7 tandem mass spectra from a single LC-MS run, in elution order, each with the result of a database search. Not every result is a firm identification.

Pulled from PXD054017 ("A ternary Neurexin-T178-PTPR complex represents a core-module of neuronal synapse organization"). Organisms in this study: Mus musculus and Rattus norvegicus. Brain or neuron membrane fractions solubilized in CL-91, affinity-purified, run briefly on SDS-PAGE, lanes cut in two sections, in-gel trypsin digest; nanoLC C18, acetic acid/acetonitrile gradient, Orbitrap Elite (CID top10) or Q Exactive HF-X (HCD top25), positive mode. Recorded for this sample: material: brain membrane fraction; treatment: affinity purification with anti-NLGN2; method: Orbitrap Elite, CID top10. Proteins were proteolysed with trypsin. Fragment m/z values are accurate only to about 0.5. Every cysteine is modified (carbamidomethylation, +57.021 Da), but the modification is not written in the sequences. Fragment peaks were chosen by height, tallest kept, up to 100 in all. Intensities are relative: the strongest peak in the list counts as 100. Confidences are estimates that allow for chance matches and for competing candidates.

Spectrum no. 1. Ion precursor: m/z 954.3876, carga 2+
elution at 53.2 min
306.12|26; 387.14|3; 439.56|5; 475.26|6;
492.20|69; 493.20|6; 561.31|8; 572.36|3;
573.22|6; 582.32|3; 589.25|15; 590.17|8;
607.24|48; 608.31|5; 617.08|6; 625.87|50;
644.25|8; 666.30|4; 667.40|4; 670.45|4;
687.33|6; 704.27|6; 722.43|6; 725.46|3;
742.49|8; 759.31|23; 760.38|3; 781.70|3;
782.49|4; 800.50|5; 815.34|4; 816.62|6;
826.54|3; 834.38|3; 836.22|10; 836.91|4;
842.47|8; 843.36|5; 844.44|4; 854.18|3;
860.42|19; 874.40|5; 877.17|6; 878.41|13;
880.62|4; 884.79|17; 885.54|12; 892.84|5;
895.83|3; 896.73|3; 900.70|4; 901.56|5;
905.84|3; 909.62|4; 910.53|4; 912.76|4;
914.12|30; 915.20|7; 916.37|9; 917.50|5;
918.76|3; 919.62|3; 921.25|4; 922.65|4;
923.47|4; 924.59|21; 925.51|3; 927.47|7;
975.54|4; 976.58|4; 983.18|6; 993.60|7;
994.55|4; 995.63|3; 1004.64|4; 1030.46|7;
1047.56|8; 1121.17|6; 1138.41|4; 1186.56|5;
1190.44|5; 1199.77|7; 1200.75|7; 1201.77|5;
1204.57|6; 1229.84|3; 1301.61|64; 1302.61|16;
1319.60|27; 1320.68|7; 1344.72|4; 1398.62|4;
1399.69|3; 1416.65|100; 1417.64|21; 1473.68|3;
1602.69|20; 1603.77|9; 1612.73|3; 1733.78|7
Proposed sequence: FMYTDWADRDN[Deamidated]GEMR
Chance of being right: 99%
Not ruled out: none in contention
Modified residues: deamidation on N11
Formula: C81H114N22O28S2
Measured neutral mass: 1906.761 Da
Peak labels: b11 (1416.65), y4 (492.20), b10 (1301.61), y10 2+ (625.87), y5 (607.24), y2 (306.12), b11 isotope (1417.64), b13 (1602.69), y7-H2O (860.42), b10 isotope (1302.61), y5-H2O (589.25), y7 (878.41), b13 isotope (1603.77), b14 (1733.78), b8 (1030.46), y4 isotope (493.20), y6-H2O (704.27), y6 (722.43), y4-NH3 (475.26), b9 (1186.56), y5 isotope (608.31), b11-H2O (1398.62), y8-H2O (975.54), b12 (1473.68), y13-NH3 (1612.73)

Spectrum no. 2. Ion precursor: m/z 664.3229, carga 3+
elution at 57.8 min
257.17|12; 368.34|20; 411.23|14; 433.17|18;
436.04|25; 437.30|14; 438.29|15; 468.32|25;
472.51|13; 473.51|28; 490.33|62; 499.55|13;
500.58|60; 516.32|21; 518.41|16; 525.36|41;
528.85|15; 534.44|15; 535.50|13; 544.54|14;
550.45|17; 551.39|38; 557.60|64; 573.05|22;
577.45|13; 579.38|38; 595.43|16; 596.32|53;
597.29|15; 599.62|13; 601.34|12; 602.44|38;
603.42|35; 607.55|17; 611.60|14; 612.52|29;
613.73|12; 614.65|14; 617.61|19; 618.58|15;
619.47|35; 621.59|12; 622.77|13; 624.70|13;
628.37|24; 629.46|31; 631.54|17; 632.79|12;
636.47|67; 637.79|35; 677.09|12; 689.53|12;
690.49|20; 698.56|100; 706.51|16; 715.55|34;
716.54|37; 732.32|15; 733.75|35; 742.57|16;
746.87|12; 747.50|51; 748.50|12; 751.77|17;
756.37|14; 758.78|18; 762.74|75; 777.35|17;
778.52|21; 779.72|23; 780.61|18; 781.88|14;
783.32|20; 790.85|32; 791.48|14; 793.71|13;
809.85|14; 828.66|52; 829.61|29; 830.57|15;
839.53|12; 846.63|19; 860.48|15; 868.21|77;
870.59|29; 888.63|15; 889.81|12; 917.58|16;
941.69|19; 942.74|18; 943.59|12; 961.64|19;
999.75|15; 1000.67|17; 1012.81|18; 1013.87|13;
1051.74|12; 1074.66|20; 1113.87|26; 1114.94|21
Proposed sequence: [Formyl]-GGGGPGGGAPGGPGLGLGSLGEER
Chance of being right: 85%
Not ruled out: none in contention
Modified residues: formylation on the N-terminus
Formula: C82H131N27O31
Measured neutral mass: 1989.947 Da
Peak labels: y15 2+ (698.56), y20 2+ (868.21), y17 2+ (762.74), y4 (490.33), b9 (596.32), y7 (747.50), b8 (525.36), y5 (603.42), y16 2+ (733.75), y18 2+ (790.85), b7 (468.32), y6 (690.49), b15 (1074.66), b20 2+ (751.77), y9 (917.58), b9 isotope (597.29), y8 (860.48), b6 (411.23), b4 (257.17), y13 2+ (621.59), y7 isotope (748.50)

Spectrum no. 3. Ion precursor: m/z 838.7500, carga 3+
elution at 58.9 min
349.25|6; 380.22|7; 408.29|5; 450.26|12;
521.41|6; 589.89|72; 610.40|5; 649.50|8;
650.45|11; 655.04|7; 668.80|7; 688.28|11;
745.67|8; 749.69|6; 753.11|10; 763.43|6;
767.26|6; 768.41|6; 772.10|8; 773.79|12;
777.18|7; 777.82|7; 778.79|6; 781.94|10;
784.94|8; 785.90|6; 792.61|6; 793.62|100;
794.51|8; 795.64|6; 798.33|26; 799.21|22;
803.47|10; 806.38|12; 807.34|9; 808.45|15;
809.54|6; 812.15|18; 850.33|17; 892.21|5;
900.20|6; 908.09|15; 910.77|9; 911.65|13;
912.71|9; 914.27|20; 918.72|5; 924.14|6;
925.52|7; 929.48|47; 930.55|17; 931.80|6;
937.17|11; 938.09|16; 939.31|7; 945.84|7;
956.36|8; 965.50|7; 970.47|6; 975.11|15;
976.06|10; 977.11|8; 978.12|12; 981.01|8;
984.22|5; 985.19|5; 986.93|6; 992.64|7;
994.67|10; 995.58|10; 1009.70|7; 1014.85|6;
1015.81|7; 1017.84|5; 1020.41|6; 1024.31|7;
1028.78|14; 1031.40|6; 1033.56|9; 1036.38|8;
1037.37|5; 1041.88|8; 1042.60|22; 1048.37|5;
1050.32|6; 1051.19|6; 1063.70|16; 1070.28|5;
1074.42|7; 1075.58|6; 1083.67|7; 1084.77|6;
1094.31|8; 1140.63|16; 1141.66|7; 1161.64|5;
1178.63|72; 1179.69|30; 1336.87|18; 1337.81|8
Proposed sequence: DIVMTQGALPNPVPSGESASITCR[Methyl]
Chance of being right: 85%
Not ruled out: none in contention
Modified residues: methylation on R24
Formula: C105H176N30O37S2
Organism: Rattus norvegicus
Measured neutral mass: 2513.228 Da
Peak labels: y15 2+ (793.62), y11 (1178.63), y11 2+ (589.89), b9 (929.48), y11 isotope (1179.69), b8-H2O (798.33), y18 2+ (914.27), b13 (1336.87), y16 2+ (850.33), b9 isotope (930.55), b11 (1140.63), y7 (808.45), y20 2+ (1028.78), y3 (450.26), y19 2+ (978.12), b6 or y13 2+ (688.28), y5 (650.45), b13 isotope (1337.81), y21 2+ (1094.31), b11 isotope (1141.66), b22 2+ (1083.67), y2 (349.25), y7 isotope (809.54)

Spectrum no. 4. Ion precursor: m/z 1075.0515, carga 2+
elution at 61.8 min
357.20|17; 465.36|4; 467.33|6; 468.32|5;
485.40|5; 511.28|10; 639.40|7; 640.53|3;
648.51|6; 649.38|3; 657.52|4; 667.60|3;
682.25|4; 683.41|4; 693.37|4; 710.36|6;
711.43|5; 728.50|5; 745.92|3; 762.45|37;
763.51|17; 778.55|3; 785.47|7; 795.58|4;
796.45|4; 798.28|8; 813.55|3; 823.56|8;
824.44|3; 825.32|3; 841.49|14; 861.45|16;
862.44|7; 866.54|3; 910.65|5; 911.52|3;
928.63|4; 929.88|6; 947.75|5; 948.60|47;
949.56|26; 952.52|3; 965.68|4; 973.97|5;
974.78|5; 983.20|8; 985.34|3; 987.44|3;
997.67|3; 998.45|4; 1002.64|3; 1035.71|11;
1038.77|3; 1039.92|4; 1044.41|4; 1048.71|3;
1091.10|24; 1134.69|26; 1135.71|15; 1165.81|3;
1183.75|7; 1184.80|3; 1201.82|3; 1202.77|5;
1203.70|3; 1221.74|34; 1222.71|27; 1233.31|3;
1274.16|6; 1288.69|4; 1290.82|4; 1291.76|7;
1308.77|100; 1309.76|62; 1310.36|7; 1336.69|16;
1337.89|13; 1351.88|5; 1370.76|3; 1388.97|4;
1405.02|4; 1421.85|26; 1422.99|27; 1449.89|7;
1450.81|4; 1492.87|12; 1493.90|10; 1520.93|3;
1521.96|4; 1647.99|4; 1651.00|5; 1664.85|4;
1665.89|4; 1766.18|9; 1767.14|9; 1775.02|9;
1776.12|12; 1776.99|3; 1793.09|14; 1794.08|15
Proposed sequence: AIAQS[Formyl]GTAISSWSVNYQPLK
Chance of being right: 65%
Not ruled out: AIAQSGT[Formyl]AISSWSVNYQPLK 20%
The peaks do not settle the modification site.
Measured neutral mass: 2148.088 Da
Peak labels under the best match: y11 (1308.77), y11 isotope (1309.76), y8 (948.60), y6 (762.45), y10 (1221.74), y10 isotope (1222.71), y12 isotope (1422.99), y12 (1421.85), y9 (1134.69), y8 isotope (949.56), y3 (357.20), y6 isotope (763.51), y7 (861.45), y9 isotope (1135.71), b17 isotope (1794.08), b9 (841.49), b17 (1793.09), b17-H2O isotope (1776.12), y13 (1492.87), y13 isotope (1493.90), b17-H2O (1775.02), b9-H2O (823.56), y18 2+ (983.20), y11-NH3 (1291.76), y7 isotope (862.44), b7-H2O (639.40), b12-H2O (1183.75), y4-H2O (467.33), y5 (648.51), b8-H2O (710.36), y4 (485.40), b8 (728.50), y15 (1651.00), b16 isotope (1665.89), b10 (928.63), y11-H2O (1290.82), b16 (1664.85), b7 (657.52), b13 (1288.69), b12-H2O isotope (1184.80), a9 (813.55), b14-NH3 (1370.76), b12 (1201.82), b7-H2O isotope (640.53), b11-H2O (997.67)

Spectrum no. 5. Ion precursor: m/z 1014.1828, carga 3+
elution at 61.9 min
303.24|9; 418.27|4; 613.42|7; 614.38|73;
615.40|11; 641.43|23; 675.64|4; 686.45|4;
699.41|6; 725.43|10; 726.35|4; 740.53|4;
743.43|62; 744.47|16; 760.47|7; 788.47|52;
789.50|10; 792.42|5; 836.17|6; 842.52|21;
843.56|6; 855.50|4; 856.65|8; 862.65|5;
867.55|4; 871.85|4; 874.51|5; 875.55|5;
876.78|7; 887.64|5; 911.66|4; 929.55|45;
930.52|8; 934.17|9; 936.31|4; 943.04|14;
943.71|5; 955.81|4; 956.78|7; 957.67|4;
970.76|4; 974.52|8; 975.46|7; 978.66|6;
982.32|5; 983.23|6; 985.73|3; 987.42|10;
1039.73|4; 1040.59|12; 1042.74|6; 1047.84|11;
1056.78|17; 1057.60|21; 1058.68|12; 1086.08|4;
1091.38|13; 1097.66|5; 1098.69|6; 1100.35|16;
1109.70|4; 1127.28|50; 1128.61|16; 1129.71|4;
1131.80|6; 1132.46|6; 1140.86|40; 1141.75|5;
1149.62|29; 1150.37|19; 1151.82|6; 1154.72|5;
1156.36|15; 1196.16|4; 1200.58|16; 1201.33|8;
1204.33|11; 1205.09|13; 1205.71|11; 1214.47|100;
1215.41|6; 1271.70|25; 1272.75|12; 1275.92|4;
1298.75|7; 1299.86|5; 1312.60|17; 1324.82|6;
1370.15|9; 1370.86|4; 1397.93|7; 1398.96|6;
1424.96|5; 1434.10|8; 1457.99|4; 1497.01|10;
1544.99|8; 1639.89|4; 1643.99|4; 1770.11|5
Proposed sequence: ARDQAVFPQN[Deamidated]GLVVSSVDVQSVEPVDQR
Chance of being right: 90%
Not ruled out: ARDQAVFPQ[Deamidated]NGLVVSSVDVQSVEPVDQR 5%
The peaks do not settle the modification site.
Modified residues: deamidation on N10
Formula: C130H210N38O46
Organism: Rattus norvegicus
Measured neutral mass: 3039.527 Da
Peak labels under the best match: b23 2+ (1214.47), y5 (614.38), y6 (743.43), b7 (788.47), y21 2+ (1127.28), y8 (929.55), b22-H2O 2+ (1140.86), b22 2+ (1149.62), y11 (1271.70), b6 (641.43), y9 (1057.60), y7 (842.52), b25 2+ (1312.60), b20 2+ (1056.78), y22 2+ (1200.58), y6 isotope (744.47), b21 2+ (1100.35), b10 (1128.61), b18 2+ (943.04), b23-H2O 2+ (1205.09), b21-H2O 2+ (1091.38), y11 isotope (1272.75), y9-NH3 (1040.59), y9 isotope (1058.68), y5 isotope (615.40), b20-H2O 2+ (1047.84), y6-H2O (725.43), b7 isotope (789.50), b26 2+ (1370.15), y2 (303.24), b18-H2O 2+ (934.17), y8 isotope (930.52), b13 (1397.93), b12 (1298.75), a7 (760.47), a6 (613.42), y7 isotope (843.56), b13 2+ (699.41), b13 isotope (1398.96), b16 2+ (836.17), b12 isotope (1299.86), b15 2+ (792.42), b17 (1770.11), y12 (1370.86), b10 isotope (1129.71), b8-H2O (867.55), y6-H2O isotope (726.35), y3 (418.27), y15 (1643.99)

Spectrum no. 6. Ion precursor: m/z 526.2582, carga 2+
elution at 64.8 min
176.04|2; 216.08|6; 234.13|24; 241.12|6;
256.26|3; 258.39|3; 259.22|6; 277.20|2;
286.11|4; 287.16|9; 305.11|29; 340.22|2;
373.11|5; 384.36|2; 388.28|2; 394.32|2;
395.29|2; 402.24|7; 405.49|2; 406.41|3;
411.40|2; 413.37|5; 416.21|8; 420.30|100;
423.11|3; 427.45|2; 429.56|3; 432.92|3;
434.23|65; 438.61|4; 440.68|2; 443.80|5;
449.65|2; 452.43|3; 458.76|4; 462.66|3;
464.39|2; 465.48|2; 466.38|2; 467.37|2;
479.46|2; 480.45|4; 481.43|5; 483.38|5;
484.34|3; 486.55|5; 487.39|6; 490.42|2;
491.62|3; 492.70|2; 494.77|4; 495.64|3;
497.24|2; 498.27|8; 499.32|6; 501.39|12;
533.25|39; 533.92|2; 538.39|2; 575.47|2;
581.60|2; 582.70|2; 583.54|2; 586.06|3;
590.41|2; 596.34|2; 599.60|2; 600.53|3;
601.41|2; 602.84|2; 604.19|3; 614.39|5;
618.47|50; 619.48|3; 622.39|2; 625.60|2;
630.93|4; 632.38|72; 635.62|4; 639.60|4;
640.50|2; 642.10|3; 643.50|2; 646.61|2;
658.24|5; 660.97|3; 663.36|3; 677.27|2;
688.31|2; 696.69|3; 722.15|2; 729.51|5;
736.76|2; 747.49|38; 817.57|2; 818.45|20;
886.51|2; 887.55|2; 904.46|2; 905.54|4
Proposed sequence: [Formyl]-FEEVVWSK
Chance of being right: 85%
Not ruled out: none in contention
Modified residues: formylation on the N-terminus
Formula: C50H70N10O15
Measured neutral mass: 1050.502 Da
Peak labels: y3 (420.30), b5 (632.38), b3 (434.23), y5 (618.47), b4 (533.25), y6 (747.49), b2 (305.11), y2 (234.13), b6 (818.45), y4-H2O (501.39), b2-H2O (287.16), b3-H2O (416.21), y3-H2O (402.24), b5-H2O (614.39), b7 (905.54), y5 isotope (619.48), b1 (176.04), a2 (277.20)

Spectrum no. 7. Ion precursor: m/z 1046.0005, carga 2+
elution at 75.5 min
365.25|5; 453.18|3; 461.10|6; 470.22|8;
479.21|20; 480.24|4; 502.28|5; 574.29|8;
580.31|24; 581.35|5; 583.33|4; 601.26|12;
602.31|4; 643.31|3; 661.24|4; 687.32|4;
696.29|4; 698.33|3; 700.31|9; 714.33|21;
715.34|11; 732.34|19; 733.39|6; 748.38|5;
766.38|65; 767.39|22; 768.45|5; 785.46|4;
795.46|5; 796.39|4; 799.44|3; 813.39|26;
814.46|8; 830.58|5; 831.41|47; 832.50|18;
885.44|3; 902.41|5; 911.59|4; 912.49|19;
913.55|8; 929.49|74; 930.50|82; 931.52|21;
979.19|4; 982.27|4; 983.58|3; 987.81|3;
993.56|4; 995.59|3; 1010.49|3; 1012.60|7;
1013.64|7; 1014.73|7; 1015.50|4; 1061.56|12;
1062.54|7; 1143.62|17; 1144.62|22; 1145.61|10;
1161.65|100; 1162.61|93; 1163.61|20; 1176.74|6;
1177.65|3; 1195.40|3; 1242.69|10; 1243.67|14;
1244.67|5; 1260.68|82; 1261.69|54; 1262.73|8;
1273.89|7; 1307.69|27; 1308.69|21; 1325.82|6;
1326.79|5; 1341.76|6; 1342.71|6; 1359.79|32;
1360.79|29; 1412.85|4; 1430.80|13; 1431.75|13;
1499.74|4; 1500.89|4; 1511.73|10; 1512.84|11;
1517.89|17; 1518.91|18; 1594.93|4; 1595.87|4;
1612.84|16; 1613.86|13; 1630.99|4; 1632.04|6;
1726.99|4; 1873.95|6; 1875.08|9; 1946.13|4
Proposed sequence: N[Deamidated]DVMLSAVVMTYWTNFAK
Chance of being right: 95%
Not ruled out: none in contention
Modified residues: deamidation on N1
Formula: C95H143N21O28S2
Measured neutral mass: 2089.986 Da
Peak labels: y9 (1161.65), b9 (930.50), y10 (1260.68), y7 (929.49), y6 (766.38), y10 isotope (1261.69), b8 (831.41), y11 (1359.79), y11 isotope (1360.79), b12-H2O (1307.69), b8-H2O (813.39), y5 (580.31), b11-H2O (1144.62), y6 isotope (767.39), b12-H2O isotope (1308.69), b7-H2O (714.33), b9 isotope (931.52), y4 (479.21), b9-H2O or y7-NH3 (912.49), b7 (732.34), b8 isotope (832.50), y13 isotope (1518.91), y9-H2O (1143.62), y13 (1517.89), b14 or y14-H2O (1612.84), y10-NH3 (1243.67), y12 (1430.80), y12 isotope (1431.75), b10 (1061.56), b13 isotope (1512.84), b11-H2O isotope (1145.61), y10-H2O (1242.69), b13 (1511.73), b5 (574.29), b10 isotope (1062.54), y8-H2O (1012.60), y11-H2O (1341.76), b7 isotope (733.39), b16 (1873.95), y10-NH3 isotope (1244.67), y3 (365.25), y6-H2O (748.38), y13-H2O (1499.74), y14 (1630.99), b6 (661.24), y12-H2O (1412.85), y4 isotope (480.24), b14-NH3 (1595.87), y13-H2O isotope (1500.89), b6-H2O (643.31)